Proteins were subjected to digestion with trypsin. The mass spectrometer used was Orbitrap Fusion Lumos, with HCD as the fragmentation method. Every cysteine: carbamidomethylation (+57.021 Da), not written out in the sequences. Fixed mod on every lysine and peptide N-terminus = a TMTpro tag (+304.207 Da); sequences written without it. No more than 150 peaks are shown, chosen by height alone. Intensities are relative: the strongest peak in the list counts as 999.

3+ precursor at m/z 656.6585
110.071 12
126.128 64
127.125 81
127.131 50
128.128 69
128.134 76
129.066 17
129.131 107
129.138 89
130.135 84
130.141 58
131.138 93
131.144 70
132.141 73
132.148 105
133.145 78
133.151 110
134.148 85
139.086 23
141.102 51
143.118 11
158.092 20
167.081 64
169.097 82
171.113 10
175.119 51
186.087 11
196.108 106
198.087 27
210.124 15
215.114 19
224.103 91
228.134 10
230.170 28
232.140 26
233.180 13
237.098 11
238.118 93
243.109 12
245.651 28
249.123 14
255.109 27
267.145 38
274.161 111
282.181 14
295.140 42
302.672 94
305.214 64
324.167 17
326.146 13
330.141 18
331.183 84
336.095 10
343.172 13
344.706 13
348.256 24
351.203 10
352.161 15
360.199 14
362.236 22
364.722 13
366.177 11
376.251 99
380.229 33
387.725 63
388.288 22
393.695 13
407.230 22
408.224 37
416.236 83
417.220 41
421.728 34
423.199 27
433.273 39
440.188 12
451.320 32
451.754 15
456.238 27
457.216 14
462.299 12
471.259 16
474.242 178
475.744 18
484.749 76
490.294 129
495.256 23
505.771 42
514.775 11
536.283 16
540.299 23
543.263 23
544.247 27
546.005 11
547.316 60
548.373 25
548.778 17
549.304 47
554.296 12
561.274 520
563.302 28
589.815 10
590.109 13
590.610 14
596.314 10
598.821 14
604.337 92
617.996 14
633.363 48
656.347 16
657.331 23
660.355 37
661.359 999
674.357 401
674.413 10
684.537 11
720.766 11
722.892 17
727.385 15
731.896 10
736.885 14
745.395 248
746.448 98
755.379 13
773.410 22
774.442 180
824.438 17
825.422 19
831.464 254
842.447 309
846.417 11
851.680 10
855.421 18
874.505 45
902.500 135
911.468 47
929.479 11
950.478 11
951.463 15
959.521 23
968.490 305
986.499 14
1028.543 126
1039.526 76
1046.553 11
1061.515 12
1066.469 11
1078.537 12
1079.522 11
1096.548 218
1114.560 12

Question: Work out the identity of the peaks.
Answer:
- 126.128: reporter
- 127.125: reporter
- 127.131: reporter
- 128.128: reporter
- 128.134: reporter
- 129.066: int(GA)
- 129.131: reporter
- 129.138: reporter
- 130.135: reporter
- 130.141: reporter
- 131.138: reporter
- 131.144: reporter
- 132.141: reporter
- 132.148: reporter
- 133.145: reporter
- 133.151: reporter
- 134.148: reporter
- 141.102: int(PA-CO)
- 143.118: int(GL-CO)
- 158.092: y1-NH3
- 169.097: int(PA)
- 171.113: int(GL)
- 175.119: y1
- 186.087: int(GQ)
- 215.114: y2-NH3
- 228.134: int(GGL)
- 232.140: y2
- 243.109: int(GGQ)
- 282.181: int(PAL)
- 305.214: whole tag
- 330.141: int(SGGQ)
- 336.095: int(S(ph)PA)
- 343.172: y3-NH3
- 348.256: a1
- 360.199: y3
- 376.251: b1
- 417.220: y4
- 421.728: y9^2
- 433.273: b2
- 456.238: y10-H3PO4^2
- 457.216: y5-NH3
- 462.299: a3
- 474.242: y5
- 484.749: y11-H3PO4^2
- 490.294: b3
- 543.263: y6-H2O
- 544.247: y6-NH3
- 547.316: b4
- 548.778: y13-H3PO4^2
- 561.274: y6
- 604.337: b5
- 633.363: a6
- 661.359: b6
- 674.357: y7
- 727.385: y8-H2O
- 745.395: y8
- 746.448: a7
- 774.442: b7
- 824.438: y9-H2O
- 825.422: y9-NH3
- 831.464: b8
- 842.447: y9
- 874.505: a9
- 902.500: b9
- 911.468: y10-H3PO4
- 959.521: b10
- 968.490: y11-H3PO4
- 1028.543: b11-H3PO4
- 1039.526: y12-H3PO4
- 1066.469: y11
- 1096.548: y13-H3PO4

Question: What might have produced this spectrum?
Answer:
1. AGGGGGLGAGS(ph)PALSGGQGR (near certain)

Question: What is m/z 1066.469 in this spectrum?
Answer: Peak m/z 1066.469 -> y11: the last 11 residues (GSPALSGGQGR), charge 1+.

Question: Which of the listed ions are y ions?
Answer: y1, y2, y3, y4, y5, y6, y7, y8, y9 and y11.